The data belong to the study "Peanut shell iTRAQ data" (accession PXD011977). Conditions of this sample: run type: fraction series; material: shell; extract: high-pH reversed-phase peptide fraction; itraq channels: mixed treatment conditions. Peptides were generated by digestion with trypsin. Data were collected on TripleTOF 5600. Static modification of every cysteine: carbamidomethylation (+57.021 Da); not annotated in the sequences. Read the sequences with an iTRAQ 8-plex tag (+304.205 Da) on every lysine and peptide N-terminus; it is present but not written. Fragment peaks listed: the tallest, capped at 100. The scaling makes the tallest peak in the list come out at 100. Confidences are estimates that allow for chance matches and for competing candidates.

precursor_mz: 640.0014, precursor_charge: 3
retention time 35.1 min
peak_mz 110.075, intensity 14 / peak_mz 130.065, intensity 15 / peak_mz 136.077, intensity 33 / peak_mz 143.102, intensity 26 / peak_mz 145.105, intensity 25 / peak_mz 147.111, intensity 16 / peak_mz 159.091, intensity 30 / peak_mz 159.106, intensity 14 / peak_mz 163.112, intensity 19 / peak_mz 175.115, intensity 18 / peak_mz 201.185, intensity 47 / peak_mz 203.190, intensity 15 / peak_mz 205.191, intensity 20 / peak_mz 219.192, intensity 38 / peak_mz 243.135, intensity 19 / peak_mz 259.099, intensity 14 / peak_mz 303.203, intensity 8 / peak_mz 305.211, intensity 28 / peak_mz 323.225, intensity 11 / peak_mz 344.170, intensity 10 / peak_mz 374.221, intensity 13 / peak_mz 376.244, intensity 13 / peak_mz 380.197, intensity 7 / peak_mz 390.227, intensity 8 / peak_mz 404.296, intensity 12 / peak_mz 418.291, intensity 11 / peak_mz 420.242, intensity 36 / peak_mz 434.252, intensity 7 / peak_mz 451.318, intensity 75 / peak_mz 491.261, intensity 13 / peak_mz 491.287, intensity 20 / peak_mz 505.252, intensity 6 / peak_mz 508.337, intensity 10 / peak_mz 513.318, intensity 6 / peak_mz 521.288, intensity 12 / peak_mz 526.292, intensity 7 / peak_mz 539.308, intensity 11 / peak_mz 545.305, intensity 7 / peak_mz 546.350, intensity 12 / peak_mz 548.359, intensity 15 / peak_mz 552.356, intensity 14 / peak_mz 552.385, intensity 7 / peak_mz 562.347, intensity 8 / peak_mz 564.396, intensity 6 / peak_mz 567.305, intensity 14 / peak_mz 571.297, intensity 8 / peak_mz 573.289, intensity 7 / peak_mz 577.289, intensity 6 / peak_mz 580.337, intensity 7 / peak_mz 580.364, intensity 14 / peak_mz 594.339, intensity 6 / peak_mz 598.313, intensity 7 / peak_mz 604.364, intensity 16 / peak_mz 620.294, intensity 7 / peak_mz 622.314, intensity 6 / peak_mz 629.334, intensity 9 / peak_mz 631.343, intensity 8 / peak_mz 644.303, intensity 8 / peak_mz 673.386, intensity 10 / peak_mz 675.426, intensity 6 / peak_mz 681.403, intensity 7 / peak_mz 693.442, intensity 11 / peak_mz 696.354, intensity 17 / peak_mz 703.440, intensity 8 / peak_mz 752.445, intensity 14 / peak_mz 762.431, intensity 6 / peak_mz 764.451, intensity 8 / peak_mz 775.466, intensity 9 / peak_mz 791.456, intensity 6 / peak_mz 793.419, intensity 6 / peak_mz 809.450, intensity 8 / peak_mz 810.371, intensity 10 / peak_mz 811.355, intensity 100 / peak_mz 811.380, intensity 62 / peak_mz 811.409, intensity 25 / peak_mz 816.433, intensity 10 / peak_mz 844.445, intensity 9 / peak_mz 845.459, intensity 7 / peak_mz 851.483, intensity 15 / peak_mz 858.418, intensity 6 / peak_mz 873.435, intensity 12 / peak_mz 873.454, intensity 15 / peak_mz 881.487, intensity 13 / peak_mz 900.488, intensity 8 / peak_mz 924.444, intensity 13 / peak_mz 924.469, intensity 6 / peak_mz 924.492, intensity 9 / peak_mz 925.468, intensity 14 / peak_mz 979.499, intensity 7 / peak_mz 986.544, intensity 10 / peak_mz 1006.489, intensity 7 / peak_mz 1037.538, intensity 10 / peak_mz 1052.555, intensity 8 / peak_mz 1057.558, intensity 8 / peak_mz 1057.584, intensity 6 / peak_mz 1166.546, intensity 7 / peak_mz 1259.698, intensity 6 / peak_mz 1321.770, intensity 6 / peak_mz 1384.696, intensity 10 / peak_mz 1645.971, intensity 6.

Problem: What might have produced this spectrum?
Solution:
- DFEDILEAETK - 0.99

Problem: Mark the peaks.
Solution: 451.318 y1, 811.380 b4, 420.242 b1, 305.211 whole tag, 696.354 b3, 552.356 y2, 752.445 y4, 567.305 b2, 881.487 y5, 539.308 a2, 1037.538 b6, 681.403 y3, 924.469 b5

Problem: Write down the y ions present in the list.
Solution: y1, y2, y3, y4 and y5.

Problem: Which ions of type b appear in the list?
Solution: b1, b2, b3, b4, b5 and b6.

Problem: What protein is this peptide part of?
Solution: 2-methoxy-6-polyprenyl-1,4-benzoquinol methylase, mitochondrial (COQ5, A0A444XBV1), residues 116 to 126.